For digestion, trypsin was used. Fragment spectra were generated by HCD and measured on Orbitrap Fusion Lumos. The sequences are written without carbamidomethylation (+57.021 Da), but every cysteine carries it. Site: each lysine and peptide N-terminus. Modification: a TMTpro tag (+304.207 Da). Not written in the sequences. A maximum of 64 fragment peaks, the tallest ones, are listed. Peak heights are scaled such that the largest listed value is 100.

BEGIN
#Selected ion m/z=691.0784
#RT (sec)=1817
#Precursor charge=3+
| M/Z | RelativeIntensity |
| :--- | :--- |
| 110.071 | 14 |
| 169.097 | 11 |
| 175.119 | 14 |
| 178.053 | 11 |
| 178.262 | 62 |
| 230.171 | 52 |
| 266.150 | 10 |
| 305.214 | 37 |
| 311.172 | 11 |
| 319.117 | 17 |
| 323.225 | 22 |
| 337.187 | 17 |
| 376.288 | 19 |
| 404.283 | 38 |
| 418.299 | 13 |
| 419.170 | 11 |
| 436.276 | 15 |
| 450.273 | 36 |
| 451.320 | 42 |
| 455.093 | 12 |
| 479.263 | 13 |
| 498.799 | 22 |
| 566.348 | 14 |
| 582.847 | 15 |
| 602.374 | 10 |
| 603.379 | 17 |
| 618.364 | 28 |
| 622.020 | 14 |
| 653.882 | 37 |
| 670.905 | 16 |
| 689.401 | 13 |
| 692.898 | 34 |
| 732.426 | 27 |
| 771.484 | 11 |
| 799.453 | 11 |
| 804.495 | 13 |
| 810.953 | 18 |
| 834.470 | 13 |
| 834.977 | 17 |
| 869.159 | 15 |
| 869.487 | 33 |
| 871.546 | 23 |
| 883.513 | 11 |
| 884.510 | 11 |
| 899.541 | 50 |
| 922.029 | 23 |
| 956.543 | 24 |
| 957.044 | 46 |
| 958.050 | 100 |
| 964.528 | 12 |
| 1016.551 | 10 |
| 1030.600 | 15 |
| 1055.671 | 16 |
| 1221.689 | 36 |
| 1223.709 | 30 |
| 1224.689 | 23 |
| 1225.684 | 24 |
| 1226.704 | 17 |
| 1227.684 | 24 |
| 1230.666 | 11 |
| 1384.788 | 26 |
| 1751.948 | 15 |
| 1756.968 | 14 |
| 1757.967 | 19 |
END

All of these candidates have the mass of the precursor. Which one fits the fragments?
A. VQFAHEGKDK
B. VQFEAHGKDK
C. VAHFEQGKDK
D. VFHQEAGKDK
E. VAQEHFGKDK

The peptide is VAQEHFGKDK (E). The b and y ions that match come to 7 for A, 7 for B, 7 for C, 7 for D and 10 for E.

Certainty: almost certain, 99%
Annotation: immonium H 110.07, cleaved tag 305.21, a1+ 376.29, b1+ 404.28, y1+ 451.32, y2+ 566.35, b3+ 603.38, b4+ 732.43, b9++ 810.95, y9++ 834.47, y9++ 13C 834.98, b5+ 869.49, b6+ 1016.55, y4+ 1055.67